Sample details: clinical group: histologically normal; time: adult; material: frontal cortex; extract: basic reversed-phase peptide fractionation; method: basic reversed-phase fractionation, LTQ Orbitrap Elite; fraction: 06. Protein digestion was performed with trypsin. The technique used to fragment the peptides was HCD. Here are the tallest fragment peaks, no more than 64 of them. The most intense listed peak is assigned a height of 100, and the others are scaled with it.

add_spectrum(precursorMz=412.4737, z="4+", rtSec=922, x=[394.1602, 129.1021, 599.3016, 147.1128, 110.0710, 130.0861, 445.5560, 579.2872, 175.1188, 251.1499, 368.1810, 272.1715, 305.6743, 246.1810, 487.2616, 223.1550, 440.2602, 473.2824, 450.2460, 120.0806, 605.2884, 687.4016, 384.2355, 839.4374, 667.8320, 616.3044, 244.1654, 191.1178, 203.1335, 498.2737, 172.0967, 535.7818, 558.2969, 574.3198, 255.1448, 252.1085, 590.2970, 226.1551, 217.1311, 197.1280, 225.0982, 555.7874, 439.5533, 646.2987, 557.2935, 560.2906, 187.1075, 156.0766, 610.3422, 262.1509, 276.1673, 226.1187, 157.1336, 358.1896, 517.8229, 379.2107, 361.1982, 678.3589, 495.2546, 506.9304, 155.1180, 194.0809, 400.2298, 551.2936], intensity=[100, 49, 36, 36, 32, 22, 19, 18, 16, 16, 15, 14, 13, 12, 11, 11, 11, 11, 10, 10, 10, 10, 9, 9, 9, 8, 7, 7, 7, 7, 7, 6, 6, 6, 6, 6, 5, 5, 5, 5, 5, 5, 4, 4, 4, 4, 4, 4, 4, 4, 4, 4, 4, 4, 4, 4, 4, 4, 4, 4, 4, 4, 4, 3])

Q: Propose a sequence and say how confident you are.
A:
1) KALHSDRPPSASQPR, 0.99

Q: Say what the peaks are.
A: {"y1": 175.1188, "y2": 272.1715, "y3": 400.2298, "y4": 487.2616, "y5": 558.2969, "y8": 839.4374, "y9^2": 498.2737, "y10^2": 555.7874, "y11^2": 599.3016, "y12^2": 667.8320, "y12^3": 445.5560, "y14^3": 506.9304, "y2-NH3": 255.1448, "y11-H2O^2": 590.2970, "b4-NH3^2": 217.1311, "Imm-H": 110.0710}

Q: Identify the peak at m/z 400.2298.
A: The peak at m/z 400.2298 belongs to y3, i.e. the last 3 residues (QPR), charge 1+.

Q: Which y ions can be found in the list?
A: y1, y2, y3, y4, y5, y8, y9, y10, y11, y12 and y14.

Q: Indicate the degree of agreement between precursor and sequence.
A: Against the calculated m/z of 412.4735, the error is +0.5 ppm.

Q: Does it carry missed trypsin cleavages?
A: Total missed: 1 (after K1).